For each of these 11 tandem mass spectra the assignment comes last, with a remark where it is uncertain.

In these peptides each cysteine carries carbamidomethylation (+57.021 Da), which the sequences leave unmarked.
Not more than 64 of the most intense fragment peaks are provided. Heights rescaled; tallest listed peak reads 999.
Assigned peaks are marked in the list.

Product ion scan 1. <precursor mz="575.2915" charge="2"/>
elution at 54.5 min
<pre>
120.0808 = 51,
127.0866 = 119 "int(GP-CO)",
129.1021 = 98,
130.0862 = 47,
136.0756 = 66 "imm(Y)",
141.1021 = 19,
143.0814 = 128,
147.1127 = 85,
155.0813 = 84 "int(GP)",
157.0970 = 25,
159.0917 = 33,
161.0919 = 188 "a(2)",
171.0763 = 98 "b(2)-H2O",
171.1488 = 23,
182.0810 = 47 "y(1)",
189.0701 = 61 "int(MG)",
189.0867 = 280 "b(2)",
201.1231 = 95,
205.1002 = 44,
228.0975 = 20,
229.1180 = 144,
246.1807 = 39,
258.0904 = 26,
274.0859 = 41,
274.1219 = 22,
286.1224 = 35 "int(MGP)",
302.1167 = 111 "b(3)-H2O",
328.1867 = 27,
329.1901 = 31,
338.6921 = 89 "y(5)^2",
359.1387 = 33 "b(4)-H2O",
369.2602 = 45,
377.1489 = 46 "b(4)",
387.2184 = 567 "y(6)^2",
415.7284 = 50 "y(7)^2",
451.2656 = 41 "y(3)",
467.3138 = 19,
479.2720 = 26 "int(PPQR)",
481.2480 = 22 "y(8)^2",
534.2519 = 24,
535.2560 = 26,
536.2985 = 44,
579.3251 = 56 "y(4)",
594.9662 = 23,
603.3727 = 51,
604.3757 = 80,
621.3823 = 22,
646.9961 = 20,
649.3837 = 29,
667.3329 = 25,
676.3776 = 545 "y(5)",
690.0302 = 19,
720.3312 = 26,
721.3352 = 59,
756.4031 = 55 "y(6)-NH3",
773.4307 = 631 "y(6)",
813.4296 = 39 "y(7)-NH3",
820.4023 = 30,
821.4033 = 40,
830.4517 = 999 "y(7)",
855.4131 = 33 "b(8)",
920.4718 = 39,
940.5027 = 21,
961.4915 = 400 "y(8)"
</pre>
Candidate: STMGPPQRLY
Reliability: 99%
Observed mass: 1148.568 Da
Order not fixed by the main ion series: S1-T2

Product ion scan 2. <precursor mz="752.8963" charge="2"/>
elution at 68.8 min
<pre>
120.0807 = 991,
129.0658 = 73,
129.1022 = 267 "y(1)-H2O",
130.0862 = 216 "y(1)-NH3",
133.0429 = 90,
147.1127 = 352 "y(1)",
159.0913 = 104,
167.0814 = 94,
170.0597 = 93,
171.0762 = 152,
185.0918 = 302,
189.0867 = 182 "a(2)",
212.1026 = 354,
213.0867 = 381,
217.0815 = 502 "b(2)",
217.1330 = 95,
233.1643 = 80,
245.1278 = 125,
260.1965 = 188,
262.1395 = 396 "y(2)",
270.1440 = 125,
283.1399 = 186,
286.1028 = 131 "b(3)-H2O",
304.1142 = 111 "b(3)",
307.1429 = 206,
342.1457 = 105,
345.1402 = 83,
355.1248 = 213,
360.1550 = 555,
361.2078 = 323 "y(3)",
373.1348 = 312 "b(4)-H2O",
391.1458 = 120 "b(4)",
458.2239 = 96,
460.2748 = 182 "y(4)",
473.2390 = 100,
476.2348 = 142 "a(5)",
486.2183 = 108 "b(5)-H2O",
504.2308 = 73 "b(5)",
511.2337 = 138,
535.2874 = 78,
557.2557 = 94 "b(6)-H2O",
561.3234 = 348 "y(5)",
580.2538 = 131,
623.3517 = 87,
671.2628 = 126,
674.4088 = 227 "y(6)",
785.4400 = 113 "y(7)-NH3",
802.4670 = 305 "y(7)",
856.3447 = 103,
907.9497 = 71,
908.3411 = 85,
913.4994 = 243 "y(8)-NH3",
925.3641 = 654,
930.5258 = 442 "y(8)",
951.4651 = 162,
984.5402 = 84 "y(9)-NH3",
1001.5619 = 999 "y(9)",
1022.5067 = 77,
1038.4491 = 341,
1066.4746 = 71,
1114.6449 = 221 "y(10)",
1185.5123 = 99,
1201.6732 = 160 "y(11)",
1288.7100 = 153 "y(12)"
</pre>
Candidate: TDSSLAQQLTVVDK
Reliability: 99%
Observed mass: 1503.778 Da
Order not fixed by the main ion series: T1-D2

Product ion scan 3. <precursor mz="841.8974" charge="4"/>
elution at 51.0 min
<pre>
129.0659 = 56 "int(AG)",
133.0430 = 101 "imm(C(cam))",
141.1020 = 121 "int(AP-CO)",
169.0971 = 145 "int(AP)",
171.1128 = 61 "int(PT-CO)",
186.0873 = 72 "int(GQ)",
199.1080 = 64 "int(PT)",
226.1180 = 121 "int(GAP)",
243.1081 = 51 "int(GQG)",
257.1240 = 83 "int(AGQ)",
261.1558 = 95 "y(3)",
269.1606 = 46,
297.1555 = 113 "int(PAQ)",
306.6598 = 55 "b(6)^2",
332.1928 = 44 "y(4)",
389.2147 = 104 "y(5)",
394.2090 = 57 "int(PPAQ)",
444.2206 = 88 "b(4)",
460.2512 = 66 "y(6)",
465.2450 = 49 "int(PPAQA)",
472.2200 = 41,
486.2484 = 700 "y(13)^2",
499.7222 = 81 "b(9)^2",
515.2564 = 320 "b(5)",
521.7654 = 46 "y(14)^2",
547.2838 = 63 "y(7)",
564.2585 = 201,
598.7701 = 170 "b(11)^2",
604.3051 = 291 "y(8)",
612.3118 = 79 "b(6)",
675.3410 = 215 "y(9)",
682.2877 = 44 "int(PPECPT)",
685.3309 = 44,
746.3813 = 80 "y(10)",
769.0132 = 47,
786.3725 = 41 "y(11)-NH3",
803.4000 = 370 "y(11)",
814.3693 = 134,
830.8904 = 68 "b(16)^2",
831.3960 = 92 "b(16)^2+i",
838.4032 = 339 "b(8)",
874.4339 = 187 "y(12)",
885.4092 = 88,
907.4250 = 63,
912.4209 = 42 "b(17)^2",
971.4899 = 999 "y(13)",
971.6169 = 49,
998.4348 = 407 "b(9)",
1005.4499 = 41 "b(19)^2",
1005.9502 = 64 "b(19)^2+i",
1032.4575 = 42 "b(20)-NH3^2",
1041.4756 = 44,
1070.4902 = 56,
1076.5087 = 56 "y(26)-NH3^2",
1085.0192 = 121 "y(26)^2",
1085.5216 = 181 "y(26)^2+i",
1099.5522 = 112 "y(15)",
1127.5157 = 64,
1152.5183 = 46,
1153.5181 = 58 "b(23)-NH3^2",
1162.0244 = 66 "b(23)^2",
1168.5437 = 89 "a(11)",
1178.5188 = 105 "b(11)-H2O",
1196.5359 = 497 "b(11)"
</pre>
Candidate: RTGEAPPECPTPPAQAYGEAGQGAPAGAAGSAGAGGK
Reliability: 99%
Observed mass: 3363.560 Da
Order not fixed by the main ion series: R1-E4, P7-E8, P10-T11, P12-A16, G18-E19, A20-Q22, G35-K37

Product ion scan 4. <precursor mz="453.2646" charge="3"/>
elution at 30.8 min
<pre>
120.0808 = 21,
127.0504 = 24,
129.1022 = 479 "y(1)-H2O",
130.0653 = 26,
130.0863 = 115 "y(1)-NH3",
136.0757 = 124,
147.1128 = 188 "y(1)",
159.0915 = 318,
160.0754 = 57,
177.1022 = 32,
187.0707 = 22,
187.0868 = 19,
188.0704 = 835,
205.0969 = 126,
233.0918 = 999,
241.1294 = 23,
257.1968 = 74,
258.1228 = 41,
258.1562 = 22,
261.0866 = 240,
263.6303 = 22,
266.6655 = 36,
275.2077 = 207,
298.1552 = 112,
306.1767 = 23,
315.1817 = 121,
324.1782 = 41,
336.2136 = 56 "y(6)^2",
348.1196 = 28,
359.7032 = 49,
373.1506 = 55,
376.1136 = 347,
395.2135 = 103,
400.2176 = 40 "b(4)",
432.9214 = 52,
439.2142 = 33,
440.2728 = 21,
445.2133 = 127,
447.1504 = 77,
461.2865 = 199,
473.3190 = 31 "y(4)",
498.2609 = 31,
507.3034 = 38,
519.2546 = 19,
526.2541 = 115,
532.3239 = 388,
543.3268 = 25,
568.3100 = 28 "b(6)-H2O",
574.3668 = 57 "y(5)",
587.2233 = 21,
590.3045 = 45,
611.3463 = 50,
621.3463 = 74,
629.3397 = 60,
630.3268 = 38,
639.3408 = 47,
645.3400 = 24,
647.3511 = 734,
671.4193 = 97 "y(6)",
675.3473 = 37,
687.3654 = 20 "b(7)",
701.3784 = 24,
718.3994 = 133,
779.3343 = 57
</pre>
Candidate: KGDVVSTPTGIRK
Reliability: 90%
Observed mass: 1356.772 Da
Order not fixed by the main ion series: K1-V4, V5-T7, G10-R12

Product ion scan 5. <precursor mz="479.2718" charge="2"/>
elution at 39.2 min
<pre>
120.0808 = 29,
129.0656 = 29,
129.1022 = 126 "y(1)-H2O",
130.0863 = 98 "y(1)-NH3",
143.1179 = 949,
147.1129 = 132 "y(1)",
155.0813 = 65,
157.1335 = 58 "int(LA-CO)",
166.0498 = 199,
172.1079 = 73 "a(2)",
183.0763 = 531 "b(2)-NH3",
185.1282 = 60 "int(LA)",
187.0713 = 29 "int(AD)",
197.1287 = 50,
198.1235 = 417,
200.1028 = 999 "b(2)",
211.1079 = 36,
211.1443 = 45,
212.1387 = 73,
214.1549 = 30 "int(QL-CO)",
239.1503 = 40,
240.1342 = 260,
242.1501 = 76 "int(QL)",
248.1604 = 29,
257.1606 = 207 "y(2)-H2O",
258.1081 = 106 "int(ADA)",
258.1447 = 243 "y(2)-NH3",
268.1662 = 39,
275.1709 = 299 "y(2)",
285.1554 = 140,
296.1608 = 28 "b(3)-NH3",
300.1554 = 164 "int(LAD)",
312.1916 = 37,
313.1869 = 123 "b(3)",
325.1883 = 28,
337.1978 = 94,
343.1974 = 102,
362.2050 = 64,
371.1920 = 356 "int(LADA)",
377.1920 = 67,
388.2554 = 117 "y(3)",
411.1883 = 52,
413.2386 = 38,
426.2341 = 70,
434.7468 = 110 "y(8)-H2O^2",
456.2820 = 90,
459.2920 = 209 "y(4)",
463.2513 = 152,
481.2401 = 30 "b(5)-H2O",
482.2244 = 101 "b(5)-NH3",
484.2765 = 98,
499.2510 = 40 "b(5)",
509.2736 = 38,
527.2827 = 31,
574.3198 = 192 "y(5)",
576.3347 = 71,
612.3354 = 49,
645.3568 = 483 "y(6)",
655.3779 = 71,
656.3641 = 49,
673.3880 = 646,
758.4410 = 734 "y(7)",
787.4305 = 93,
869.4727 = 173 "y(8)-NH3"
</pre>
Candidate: AQLADAIQK
Reliability: 99%
Observed mass: 956.529 Da
Order not fixed by the main ion series: A1-Q2

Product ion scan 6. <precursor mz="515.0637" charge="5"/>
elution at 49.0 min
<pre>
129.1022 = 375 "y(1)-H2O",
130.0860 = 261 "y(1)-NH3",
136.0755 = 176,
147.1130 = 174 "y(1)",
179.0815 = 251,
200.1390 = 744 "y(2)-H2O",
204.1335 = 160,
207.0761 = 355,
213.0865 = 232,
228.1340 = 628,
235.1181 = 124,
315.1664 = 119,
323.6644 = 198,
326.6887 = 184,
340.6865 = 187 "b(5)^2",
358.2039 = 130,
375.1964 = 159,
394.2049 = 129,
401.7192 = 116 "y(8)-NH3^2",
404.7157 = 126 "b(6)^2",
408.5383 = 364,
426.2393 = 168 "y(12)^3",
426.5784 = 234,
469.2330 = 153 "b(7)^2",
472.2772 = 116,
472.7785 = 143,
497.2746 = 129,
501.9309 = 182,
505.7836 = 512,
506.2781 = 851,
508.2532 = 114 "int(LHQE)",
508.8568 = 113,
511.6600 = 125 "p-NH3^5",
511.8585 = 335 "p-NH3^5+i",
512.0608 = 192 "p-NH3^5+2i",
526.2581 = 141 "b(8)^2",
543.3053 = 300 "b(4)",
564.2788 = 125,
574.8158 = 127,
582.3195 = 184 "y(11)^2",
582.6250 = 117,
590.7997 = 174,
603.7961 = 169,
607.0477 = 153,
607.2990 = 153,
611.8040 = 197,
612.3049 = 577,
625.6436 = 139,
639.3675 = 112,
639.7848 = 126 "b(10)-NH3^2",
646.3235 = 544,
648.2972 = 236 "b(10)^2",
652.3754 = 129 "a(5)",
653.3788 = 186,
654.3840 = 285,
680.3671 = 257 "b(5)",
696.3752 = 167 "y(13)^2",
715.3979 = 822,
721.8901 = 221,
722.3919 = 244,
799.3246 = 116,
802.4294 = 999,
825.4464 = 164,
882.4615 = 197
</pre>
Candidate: CRLLHQENEDLGRMTSSGRIAK
Reliability: 90%
Observed mass: 2570.282 Da
Order not fixed by the main ion series: C1-L4, G12-A21

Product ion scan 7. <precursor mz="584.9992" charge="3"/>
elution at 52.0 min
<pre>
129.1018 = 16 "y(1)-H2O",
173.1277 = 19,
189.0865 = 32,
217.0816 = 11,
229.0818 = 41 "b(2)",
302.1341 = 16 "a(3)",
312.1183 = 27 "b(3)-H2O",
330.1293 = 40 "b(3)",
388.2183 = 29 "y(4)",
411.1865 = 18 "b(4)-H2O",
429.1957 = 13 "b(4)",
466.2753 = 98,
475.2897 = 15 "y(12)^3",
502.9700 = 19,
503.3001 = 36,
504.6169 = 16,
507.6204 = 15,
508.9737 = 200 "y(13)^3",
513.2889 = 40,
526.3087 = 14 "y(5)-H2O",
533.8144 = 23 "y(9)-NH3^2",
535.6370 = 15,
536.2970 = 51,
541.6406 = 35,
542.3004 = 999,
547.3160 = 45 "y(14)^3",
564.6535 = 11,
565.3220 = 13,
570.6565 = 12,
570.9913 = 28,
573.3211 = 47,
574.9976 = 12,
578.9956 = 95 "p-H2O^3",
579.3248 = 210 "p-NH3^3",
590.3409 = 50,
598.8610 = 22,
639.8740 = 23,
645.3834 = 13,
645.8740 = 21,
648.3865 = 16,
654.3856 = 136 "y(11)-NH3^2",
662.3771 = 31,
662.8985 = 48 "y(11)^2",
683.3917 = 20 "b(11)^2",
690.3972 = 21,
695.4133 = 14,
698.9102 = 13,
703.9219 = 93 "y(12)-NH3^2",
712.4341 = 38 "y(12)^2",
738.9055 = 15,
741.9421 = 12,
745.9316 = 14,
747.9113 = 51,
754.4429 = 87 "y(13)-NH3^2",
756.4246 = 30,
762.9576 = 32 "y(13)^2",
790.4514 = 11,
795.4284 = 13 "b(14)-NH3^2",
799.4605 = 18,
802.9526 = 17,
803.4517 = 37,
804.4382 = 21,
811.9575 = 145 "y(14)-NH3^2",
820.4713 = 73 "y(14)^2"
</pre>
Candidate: [Acetyl]-ADTVQILRRNRPGSK
Reliability: 90%
Observed mass: 1751.976 Da
Order not fixed by the main ion series: Q5-R11, P12-K15

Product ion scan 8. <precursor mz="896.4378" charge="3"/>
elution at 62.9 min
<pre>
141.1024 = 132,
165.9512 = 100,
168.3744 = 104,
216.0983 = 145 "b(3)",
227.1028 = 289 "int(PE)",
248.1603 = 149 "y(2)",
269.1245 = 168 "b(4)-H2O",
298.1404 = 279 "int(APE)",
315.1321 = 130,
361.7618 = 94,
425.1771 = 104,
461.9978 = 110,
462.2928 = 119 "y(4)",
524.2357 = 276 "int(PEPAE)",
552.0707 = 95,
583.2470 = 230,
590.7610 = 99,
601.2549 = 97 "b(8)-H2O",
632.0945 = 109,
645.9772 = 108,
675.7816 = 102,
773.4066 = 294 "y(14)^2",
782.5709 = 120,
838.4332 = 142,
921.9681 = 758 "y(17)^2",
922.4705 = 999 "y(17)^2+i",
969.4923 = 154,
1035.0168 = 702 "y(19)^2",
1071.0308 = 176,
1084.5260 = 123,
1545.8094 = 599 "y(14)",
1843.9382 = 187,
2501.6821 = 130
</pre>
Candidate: AGSASSSAPEPAEPADDKVETIDTLTK
Reliability: 60%
Observed mass: 2686.292 Da

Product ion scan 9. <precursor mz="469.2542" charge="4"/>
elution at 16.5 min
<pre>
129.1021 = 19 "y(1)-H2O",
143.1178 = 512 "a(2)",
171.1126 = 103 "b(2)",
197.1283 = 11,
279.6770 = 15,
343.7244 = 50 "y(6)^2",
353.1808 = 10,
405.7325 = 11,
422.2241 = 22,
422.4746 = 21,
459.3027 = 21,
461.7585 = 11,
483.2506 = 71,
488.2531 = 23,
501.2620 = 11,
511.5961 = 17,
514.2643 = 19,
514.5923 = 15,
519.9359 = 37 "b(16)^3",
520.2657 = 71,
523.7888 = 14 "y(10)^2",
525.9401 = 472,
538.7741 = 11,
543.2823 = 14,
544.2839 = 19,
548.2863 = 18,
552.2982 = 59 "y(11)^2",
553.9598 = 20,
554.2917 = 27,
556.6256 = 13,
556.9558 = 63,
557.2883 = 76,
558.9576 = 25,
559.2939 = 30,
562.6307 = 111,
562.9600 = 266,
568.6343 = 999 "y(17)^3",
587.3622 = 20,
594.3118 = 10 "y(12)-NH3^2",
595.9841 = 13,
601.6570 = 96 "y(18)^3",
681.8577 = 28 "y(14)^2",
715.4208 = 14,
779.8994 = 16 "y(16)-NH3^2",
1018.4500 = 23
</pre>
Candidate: AVQGRGTTGGSTDRGRLGK
Reliability: 90%
Observed mass: 1872.988 Da
Order not fixed by the main ion series: Q3-R5, G6-T8, G10-D13, R14-R16, L17-K19

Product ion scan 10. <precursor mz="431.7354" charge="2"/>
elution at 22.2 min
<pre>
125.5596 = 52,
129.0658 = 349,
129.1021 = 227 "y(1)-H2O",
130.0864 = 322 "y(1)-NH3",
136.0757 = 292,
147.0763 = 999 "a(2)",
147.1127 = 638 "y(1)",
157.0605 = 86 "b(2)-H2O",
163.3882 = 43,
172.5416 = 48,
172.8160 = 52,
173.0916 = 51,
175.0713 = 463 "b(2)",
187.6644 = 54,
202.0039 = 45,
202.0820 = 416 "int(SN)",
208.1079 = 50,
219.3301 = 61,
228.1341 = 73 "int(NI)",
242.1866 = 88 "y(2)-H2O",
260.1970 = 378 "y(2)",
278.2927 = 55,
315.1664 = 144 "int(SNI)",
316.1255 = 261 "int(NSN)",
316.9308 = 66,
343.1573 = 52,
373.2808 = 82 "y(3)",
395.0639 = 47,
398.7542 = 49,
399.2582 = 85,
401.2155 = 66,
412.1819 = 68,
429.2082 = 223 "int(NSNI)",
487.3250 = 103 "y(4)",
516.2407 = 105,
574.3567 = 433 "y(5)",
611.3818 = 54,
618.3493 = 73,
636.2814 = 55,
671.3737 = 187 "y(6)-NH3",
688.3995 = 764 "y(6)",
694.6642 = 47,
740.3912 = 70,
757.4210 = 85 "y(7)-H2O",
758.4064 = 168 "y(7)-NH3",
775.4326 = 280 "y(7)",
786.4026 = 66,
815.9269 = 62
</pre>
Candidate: SSNSNIIK
Reliability: 99%
Observed mass: 861.456 Da
Order not fixed by the main ion series: none

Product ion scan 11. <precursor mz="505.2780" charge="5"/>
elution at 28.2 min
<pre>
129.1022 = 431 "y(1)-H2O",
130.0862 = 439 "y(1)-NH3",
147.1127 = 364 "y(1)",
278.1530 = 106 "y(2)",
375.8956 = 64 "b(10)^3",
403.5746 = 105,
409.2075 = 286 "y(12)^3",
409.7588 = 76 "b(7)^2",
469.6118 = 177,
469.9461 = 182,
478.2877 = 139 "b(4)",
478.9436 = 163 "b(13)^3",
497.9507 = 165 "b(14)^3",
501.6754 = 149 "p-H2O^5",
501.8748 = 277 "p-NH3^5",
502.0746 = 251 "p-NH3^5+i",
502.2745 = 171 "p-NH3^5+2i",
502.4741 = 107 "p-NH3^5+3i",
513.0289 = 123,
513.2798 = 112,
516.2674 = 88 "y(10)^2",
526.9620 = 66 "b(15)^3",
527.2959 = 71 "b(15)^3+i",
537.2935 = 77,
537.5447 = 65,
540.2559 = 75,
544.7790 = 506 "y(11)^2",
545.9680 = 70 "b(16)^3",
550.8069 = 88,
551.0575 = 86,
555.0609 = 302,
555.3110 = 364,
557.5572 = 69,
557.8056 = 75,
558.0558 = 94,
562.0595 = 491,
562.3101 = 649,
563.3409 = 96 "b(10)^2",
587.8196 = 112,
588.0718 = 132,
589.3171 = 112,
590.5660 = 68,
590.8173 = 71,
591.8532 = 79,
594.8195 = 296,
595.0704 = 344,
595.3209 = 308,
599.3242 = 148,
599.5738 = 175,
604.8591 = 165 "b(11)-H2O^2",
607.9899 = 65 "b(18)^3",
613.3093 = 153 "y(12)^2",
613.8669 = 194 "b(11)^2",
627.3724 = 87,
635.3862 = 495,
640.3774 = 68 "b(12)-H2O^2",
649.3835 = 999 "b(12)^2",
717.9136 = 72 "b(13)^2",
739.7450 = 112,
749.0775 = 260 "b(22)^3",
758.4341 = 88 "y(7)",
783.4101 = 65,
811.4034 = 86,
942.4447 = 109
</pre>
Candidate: LRAHLARHVATAHGSGEGARPVMK
Reliability: 99%
Observed mass: 2521.354 Da
Order not fixed by the main ion series: L1-H4, L5-R7, H8-A10, A19-V22

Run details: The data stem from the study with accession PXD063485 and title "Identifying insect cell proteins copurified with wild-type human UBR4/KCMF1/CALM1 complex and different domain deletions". The sample originates from Trichoplusia ni. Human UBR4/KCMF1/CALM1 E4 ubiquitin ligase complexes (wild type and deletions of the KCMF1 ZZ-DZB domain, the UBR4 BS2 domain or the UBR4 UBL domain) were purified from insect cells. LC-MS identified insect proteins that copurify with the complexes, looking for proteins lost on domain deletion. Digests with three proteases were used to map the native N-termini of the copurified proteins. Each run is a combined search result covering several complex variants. Experimental condition: strain: High Five cells; material: purified recombinant human UBR4/KCMF1/CALM1 complex with copurified insect proteins; extract: HisTrap affinity and size-exclusion purification. Enzyme: trypsin. Measured on Orbitrap Exploris 480 (HCD).